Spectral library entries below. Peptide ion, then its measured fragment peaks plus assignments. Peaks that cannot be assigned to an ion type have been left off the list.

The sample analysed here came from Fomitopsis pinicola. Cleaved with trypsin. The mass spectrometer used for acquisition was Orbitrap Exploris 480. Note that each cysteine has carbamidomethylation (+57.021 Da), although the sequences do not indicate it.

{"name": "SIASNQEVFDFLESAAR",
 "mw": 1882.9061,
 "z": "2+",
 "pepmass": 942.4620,
 "mzs": [173.13, 201.12, 272.16, 404.22, 646.34, 793.43, 908.45, 1055.52, 1154.59, 1283.63, 1411.68],
 "intensities": [53.0, 77.3, 38.9, 35.2, 23.7, 42.6, 38.2, 100.0, 75.9, 40.0, 59.1],
 "assignment": ["a2+", "b2+", "b3+", "y4+", "y6+", "y7+", "y8+", "y9+", "y10+", "y11+", "y12+"]}
Est. probability: 99%

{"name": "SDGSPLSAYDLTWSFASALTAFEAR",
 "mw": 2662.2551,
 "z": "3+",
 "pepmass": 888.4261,
 "mzs": [120.08, 136.08, 159.08, 159.09, 175.12, 203.07, 207.11, 235.11, 246.16, 277.12, 288.13, 298.18, 329.11, 347.12, 375.20, 522.27, 593.30, 644.29, 647.30, 694.35, 715.32, 807.44, 878.48, 948.48, 965.50, 993.41, 1018.52, 1036.55, 1088.49, 1106.50, 1183.61, 1189.53, 1207.54, 1252.64, 1270.63, 1456.73, 1462.65, 1463.66],
 "intensities": [100.0, 10.3, 10.1, 74.0, 18.4, 10.3, 8.8, 13.8, 39.5, 6.6, 12.4, 6.3, 8.7, 16.6, 8.8, 28.5, 45.4, 5.4, 12.1, 92.5, 6.6, 81.5, 38.3, 7.3, 95.3, 12.0, 7.1, 60.5, 8.7, 12.4, 22.1, 19.6, 18.5, 7.1, 35.5, 6.6, 7.6, 9.0],
 "assignment": ["imm F", "imm Y", "internal SA", "imm W", "y1+", "b2+", "internal AY-CO", "internal AY", "y2+", "internal FE", "internal TW", "internal SPL", "b4-H2O+", "b4+", "y3+", "y4+", "y5+", "b7+", "internal PLSAYD", "y6+", "b8+", "y7+", "y8+", "y9-NH3+", "y9+", "b10+", "y10-H2O+", "y10+", "b11-H2O+", "b11+", "y11+", "b12-H2O+", "b12+", "y12-H2O+", "y12+", "y13+", "b14-H2O+", "b14-H2O+ isotope"]}
Est. probability: 99%

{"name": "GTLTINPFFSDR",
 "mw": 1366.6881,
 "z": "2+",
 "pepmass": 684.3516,
 "mzs": [120.08, 159.08, 175.12, 355.20, 768.37, 882.41, 995.49, 1096.54],
 "intensities": [22.8, 29.2, 57.0, 27.8, 94.2, 100.0, 51.1, 27.0],
 "assignment": ["imm F", "b2+", "y1+", "b4-H2O+", "y6+", "y7+", "y8+", "y9+"]}
Est. probability: 99%